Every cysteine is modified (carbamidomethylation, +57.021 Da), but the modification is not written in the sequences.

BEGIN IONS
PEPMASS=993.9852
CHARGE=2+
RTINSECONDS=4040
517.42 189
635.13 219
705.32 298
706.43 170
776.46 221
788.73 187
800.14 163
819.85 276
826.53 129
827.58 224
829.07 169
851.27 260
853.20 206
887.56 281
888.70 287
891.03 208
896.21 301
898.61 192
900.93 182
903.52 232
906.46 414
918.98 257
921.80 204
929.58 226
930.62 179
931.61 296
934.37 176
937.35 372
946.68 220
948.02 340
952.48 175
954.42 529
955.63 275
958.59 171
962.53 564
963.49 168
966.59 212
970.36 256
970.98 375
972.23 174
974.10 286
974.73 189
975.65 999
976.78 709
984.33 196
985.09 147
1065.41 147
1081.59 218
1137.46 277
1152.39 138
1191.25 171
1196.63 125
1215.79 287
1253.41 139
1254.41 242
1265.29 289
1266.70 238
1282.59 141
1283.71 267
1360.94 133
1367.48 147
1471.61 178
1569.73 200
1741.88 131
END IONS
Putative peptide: NVIM[Oxidation]FLGDGM[Dioxidation]GVSTVTAAR
Chance of being right: 0.90
Competing matches: none in contention
Matched intensity: 16%; Backbone bonds with an ion: 9 of 18; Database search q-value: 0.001; Organism: Homo sapiens
Explained peaks: {"y5": 517.42, "y7": 705.32, "y17 2+": 887.56, "b8": 906.46, "y18 2+": 937.35, "y11": 1081.59, "y12": 1196.63, "y13": 1253.41, "b12": 1282.59, "b15": 1569.73, "b17": 1741.88}

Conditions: Experimental condition: organism: Homo sapiens; material: aortic valve tissue extracellular vesicles. The digest was prepared with trypsin. Peptides were fragmented with CID and the spectra were recorded on Orbitrap Fusion Lumos. Low-resolution MS/MS; allow 0.5 m/z on fragment masses.